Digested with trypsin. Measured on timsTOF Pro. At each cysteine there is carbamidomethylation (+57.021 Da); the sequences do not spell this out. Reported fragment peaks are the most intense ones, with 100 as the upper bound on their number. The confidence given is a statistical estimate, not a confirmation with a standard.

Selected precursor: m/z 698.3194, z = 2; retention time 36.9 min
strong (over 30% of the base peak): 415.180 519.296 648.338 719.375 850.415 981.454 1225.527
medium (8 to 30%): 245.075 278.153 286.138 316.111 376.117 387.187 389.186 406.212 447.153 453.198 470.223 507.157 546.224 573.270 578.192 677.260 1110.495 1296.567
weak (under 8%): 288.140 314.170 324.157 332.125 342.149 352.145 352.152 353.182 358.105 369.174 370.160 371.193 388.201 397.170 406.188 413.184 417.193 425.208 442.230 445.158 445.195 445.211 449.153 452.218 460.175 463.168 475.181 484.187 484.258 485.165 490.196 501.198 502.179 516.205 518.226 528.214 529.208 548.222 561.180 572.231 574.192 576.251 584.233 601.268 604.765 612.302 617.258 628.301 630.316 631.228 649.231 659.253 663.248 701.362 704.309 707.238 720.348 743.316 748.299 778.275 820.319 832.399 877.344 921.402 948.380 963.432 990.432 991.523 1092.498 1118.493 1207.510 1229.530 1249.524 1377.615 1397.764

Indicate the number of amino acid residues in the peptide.
Peptide length = 12 residues.

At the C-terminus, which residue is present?
Lysine, symbol K.

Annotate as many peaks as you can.
245.075 (int. DE), 278.153 (y2), 286.138 (b3), 314.170 (int. AEL), 316.111 (int. ADE), 332.125 (int. MAE), 353.182 (int. ELQ-H2O), 358.105 (int. DEM-H2O), 371.193 (int. ELQ), 376.117 (int. DEM), 387.187 (a4), 388.201 (y3-H2O), 389.186 (y3-NH3), 397.170 (b4-H2O), 406.212 (y3), 415.180 (b4), 417.193 (y7-NH3++), 442.230 (int. AELQ), 445.211 (int. MAEL), 447.153 (int. ADEM), 463.168 (int. EMMA), 507.157 (int. DEMM), 518.226 (a5), 519.296 (y4), 528.214 (b5-H2O), 546.224 (b5), 648.338 (y5), 659.253 (b6-H2O), 677.260 (b6), 701.362 (y6-H2O), 719.375 (y6), 748.299 (b7), 832.399 (y7-H2O), 850.415 (y7), 877.344 (b8), 963.432 (y8-H2O), 981.454 (y8), 990.432 (b9), 1092.498 (y9-H2O), 1110.495 (y9), 1118.493 (b10), 1207.510 (y10-H2O), 1225.527 (y10), 1249.524 (b11), 1296.567 (y11)

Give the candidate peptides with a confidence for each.
VADEMMAELQMK [0.99]

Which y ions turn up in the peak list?
y2, y3, y4, y5, y6, y7, y8, y9, y10 and y11.

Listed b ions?
b3, b4, b5, b6, b7, b8, b9, b10 and b11.

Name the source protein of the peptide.
DNA-directed RNA polymerase subunit beta' (rpoC, Q9AAU1), residues 693 to 704.

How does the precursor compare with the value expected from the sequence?
The mass error is -0.1 ppm, as the calculated m/z is 698.3195.